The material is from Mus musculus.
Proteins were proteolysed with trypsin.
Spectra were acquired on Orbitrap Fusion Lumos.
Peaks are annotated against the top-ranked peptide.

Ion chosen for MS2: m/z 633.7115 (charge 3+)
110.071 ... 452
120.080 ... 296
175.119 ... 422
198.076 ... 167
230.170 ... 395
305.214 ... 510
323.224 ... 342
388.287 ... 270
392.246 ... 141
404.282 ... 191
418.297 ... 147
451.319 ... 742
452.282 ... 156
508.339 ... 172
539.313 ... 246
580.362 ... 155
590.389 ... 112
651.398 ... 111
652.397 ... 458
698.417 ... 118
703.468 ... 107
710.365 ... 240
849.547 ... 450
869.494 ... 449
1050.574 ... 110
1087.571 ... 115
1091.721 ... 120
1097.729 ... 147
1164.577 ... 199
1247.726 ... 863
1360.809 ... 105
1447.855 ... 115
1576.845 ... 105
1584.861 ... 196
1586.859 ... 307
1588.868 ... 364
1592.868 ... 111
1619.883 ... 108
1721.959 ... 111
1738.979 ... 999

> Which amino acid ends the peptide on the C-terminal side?
It is arginine (R).

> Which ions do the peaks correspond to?
y1 +R 175.119
y4 +ELK[TMTpro] 849.547
y8 1247.726
y9 +L 1360.809
b1 +[TMTpro]-F 452.282
b2 +S 539.313
b3 +L 652.397
b7 1050.574
y2-NH3 590.389
imm. F 120.080
intact tag 305.214

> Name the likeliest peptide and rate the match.
[TMTpro]-FSLPSVDELK[TMTpro]R
Confidence: 99%

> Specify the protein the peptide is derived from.
Cytokine receptor common subunit gamma (Il2rg, P34902), residues 209 to 219.

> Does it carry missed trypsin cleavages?
1 (after K10).